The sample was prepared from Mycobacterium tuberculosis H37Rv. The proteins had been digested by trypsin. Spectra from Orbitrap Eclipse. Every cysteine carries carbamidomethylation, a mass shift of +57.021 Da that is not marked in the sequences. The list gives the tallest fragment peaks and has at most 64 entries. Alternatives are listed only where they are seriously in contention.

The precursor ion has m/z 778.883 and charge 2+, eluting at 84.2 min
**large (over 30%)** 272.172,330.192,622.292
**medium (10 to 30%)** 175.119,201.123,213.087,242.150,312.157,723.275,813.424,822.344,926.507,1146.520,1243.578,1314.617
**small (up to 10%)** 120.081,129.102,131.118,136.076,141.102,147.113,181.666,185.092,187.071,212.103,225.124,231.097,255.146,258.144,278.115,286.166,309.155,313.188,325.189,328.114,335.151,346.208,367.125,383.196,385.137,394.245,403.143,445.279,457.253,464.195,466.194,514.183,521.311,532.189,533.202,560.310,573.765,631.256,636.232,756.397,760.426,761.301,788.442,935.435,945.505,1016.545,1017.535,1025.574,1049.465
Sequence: ADDTEVIGGVNVDPR (confidence 99%)
Mods: none; Backbone bonds with an ion: 8 of 14; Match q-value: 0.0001; Protein: p-hydroxybenzoic acid--AMP ligase FadD22 (fadD22, P9WQ61); Organism: Mycobacterium tuberculosis; Precursor neutral mass: 1555.751 Da; Order taken from the database: A1-D2, D3-T4, G9-D13
Marked peaks:
| m/z | ion |
|---|---|
| 175.119 | y1 |
| 187.071 | b2 |
| 255.146 | y2-NH3 |
| 272.172 | y2 |
| 312.157 | VDP internal |
| 385.137 | b4-H2O |
| 403.143 | b4 |
| 514.183 | b5-H2O |
| 532.189 | b5 |
| 631.256 | b6 |
| 756.397 | y7 |
| 813.424 | y8 |
| 926.507 | y9 |
| 1025.574 | y10 |
Likely interfering peptide: IQAPPNLVSGDECR, 2+, precursor 778.38. Ions: b2 242.150, b3 313.188, y2 335.151, y3 464.195, y6 723.275, y7 822.344, y9 1049.465, y10 1146.520, y11 1243.578, y12 1314.617